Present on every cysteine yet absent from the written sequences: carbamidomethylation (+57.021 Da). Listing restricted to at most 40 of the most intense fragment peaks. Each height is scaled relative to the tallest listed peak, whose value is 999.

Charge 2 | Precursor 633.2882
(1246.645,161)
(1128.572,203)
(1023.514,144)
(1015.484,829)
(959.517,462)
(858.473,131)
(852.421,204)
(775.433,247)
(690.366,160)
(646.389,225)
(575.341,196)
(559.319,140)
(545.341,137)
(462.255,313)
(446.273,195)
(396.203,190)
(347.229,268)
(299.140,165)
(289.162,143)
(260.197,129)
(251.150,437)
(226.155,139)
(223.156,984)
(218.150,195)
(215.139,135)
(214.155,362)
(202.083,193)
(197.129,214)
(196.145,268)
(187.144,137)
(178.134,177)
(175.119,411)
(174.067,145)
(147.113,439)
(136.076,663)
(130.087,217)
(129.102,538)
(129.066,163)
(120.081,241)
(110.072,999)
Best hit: SNQDMDLN[Deamidated]SLK
Probability correct: 99%
Modifications: deamidation on N8 | Formula: C50H84N14O22S | Monoisotopic mass: 1264.5605 Da | Matched intensity: 21% | Bond coverage: 7 of 10 | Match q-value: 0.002 | Order not fixed by the main ion series: S1-N2, Q3-M5
Marked peaks:
ion	m/z
y1-H2O	129.10
y1-NH3	130.09
y1	147.11
b2	202.08
y2	260.20
y3	347.23
y4	462.26
y5	575.34
y6	690.37

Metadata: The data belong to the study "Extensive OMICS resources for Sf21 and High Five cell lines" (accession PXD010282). Species listed for the study: Spodoptera frugiperda and Trichoplusia ni. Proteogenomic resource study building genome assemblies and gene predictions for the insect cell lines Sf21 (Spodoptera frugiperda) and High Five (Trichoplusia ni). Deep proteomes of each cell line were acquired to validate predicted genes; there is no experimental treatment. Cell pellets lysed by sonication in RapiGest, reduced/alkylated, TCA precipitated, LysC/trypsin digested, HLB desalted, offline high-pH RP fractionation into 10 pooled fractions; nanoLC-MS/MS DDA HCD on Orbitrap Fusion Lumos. Sample details: strain: Sf21; material: cells; extract: tryptic peptides, high pH reversed-phase prefractionated; method: MaxQuant Andromeda peak list, HCD FTMS. Protease for the digest: trypsin. Fragment peaks have been charge-reduced to 1+ wherever their charge could be determined.